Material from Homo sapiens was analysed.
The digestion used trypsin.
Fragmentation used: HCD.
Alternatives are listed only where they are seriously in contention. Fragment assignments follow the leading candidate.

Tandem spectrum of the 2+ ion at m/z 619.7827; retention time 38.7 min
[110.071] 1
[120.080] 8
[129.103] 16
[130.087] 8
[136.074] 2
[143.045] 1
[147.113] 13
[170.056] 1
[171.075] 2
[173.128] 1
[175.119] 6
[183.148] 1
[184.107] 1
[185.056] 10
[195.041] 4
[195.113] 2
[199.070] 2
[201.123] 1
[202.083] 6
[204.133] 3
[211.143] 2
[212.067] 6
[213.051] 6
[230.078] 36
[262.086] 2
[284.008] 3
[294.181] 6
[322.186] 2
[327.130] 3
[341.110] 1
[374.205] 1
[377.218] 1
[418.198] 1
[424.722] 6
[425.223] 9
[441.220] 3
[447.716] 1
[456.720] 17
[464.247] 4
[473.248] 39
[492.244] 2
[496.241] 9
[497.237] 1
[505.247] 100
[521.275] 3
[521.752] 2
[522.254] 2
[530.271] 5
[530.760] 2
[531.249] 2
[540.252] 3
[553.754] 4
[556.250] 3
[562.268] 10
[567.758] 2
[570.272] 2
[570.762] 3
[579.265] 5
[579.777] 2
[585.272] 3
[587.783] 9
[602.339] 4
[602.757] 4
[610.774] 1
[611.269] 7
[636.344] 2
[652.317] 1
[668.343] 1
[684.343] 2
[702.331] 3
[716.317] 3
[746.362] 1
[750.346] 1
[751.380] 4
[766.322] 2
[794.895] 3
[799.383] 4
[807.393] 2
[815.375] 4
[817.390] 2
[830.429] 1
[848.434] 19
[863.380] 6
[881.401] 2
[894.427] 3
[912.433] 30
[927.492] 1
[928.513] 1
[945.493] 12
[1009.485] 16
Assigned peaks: y1+ +K = 147.113; y2+ +F = 294.181; y3+ +M = 425.223; y4+ +D = 540.252; y5+ +K = 668.343; y6+ +M[Oxidation] = 815.375; y7+ +P = 912.433; y7++ = 456.720; y8+ +P = 1009.485; y8++ = 505.247; y9++ +N = 562.268; b2+ +DN = 230.078; b3+ +P = 327.130; y1-H2O+ = 129.103; y1-NH3+ = 130.087; y6-CH4SO+ = 751.380; y7-CH4SO+ = 848.434; y7-H2O+ = 894.427; y7-CH4SO++ = 424.722; y7-H2O++ = 447.716; y8-CH4SO+ = 945.493; y8-CH4SO++ = 473.248; y8-H2O++ = 496.241; y9-CH4SO++ = 530.271; y9-NH3++ = 553.754; b2-H2O+ = 212.067; b2-NH3+ = 213.051; b7-CH4SO+ = 750.346; a2+ = 202.083; parent-CH4SO++ = 587.783; parent-H2O++ = 610.774; parent-NH3++ = 611.269; internal PP = 195.113; internal PPM[Oxidation]KD = 585.272; internal PPM[Oxidation]KDM = 716.317; immonium F = 120.080
Peptide call: DNPPM[Oxidation]KDMFK (90%) / DNPPMKDM[Oxidation]FK (10%)
Modifications: oxidation on M5
Formula: C53H83N13O17S2
Calculated mass: 1237.5471 Da
Precursor error: +3.0 ppm
Intensity explained: 76%
Backbone bonds with an ion: 9 of 9
Source protein: Exocyst complex component 8 (EXOC8, Q8IYI6)
Position in protein: 243-252
Residues whose order the peaks leave open: none